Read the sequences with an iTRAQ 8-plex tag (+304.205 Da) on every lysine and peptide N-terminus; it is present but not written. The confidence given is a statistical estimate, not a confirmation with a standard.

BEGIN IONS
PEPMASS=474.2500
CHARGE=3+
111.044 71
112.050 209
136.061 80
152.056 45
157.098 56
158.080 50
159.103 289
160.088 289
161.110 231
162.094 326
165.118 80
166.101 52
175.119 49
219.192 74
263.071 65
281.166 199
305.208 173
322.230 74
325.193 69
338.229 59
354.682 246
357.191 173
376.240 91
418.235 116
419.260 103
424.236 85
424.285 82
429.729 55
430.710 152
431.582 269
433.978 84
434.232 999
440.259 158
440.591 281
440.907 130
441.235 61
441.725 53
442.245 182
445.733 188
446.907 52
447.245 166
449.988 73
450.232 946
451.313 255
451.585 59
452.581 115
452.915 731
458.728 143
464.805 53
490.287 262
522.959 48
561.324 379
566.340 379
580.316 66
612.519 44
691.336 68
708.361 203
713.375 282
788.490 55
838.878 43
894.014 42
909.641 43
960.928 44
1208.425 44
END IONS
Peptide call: ANAM[Oxidation]M[Oxidation]DK - very strong, 99%
Modifications: oxidation on M4 and oxidation on M5
Monoisotopic mass: 1419.7311 Da
Error: -2.1 ppm
Share of listed intensity explained: 30%
Cleavages seen: 6 of 6
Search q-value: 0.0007
Protein: UDP-Glucose-Pyrophosphorylase/Phosphoglucomutase (UGP/PGM, B7GE51)
Precursor neutral mass: 1419.728 Da
Order taken from the database: none
Peak labels:
452.915,prec-CH4SO+++
566.340,y2
561.324,b3
713.375,y3
490.287,b2
451.313,y1
708.361,b4
357.191,y3++
305.208,tag ion
430.710,y4++
376.240,b1
325.193,y3-CH4SO++
691.336,b4-NH3

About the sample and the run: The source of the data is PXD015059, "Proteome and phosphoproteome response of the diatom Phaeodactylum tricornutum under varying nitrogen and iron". This one is from Phaeodactylum tricornutum. Sample conditions: material: cells. Enzyme: trypsin. For these measurements the instrument was LTQ Orbitrap Velos.